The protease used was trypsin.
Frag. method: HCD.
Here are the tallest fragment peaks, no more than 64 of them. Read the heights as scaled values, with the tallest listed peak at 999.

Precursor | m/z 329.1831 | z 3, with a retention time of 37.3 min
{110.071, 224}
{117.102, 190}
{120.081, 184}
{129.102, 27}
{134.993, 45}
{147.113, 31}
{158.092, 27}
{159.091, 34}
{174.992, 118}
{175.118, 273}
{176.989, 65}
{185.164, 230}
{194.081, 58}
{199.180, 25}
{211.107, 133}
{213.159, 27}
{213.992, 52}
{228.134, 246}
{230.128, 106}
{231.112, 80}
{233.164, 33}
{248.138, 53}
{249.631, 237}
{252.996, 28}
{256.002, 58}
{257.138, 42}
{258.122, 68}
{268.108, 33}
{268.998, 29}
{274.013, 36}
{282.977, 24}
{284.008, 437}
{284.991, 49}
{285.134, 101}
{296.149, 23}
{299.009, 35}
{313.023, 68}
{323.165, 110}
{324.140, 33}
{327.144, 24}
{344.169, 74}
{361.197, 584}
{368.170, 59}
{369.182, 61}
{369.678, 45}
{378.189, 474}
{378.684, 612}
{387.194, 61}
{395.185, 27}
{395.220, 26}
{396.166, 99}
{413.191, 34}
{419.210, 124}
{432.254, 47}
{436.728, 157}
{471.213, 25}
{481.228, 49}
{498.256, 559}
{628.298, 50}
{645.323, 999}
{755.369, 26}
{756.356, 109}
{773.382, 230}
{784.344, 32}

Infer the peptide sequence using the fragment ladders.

Precursor m/z 329.1831, charge 3+, neutral mass 984.527 Da.

The y series goes from the C-terminus, and its starting value is water plus a proton (19.018):
y1 175.118: +156.100 = R
y2 361.197: +186.079 = W
y3 498.256: +137.059 = H
y4 645.323: +147.067 = F
y5 773.382: +128.059 = Q
Beyond the last y ion, up to the whole peptide (MH+): 212.15 = a gap consistent with L/I + V

Sequence with mass gaps: {212.15}QFHWR.

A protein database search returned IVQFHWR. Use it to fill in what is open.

IV weighs 212.152, for the gap of 212.15.
Whole peptide: calculated 984.529 Da, measured 984.527.

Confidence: very strong
Peak annotations: y1 at 175.118; y2 at 361.197; y3 at 498.256; y3++ at 249.631; y4 at 645.323; y4++ at 323.165; y5 at 773.382; y5++ at 387.194; y6++ at 436.728; b2 at 213.159; y1-NH3 at 158.092; y2-NH3 at 344.169; y3-NH3 at 481.228; y4-NH3 at 628.298; y5-NH3 at 756.356; y5-NH3++ at 378.684; a2 at 185.164; VQ internal at 228.134; FH-CO internal at 257.138; FH internal at 285.134; QFH internal at 413.191; FHW internal at 471.213; imm H at 110.071; imm F at 120.081; imm W at 159.091